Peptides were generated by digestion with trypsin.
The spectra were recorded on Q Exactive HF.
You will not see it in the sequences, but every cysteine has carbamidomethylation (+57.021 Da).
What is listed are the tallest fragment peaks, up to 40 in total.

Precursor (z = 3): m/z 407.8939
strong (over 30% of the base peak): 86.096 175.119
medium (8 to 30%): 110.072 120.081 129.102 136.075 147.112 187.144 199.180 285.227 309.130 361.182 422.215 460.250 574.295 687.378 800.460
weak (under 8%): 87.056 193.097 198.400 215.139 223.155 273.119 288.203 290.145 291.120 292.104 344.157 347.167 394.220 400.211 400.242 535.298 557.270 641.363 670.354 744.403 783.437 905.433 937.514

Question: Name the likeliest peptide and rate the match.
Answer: LGNHILNVADR 99%

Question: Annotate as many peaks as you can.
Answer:
m/z 175.119: y1
m/z 290.145: y2
m/z 361.182: y3
m/z 460.250: y4
m/z 574.295: y5
m/z 687.378: y6
m/z 800.460: y7
m/z 937.514: y8
m/z 422.215: b4
m/z 535.298: b5
m/z 273.119: y2-NH3
m/z 344.157: y3-NH3
m/z 557.270: y5-NH3
m/z 670.354: y6-NH3
m/z 783.437: y7-NH3
m/z 394.220: a4
m/z 309.130: int GNH
m/z 86.096: L/I immonium
m/z 87.056: N immonium
m/z 110.072: H immonium

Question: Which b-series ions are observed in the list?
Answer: b4 and b5.

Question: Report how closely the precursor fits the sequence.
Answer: We calculate m/z 407.8948, so the error is -2.2 ppm.

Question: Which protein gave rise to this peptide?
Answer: Sugar nucleotide epimerase related (A0A3Q0KQB7), residues 125 to 135; it is shared, with other genes numbering 1.

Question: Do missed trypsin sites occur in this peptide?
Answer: No, none.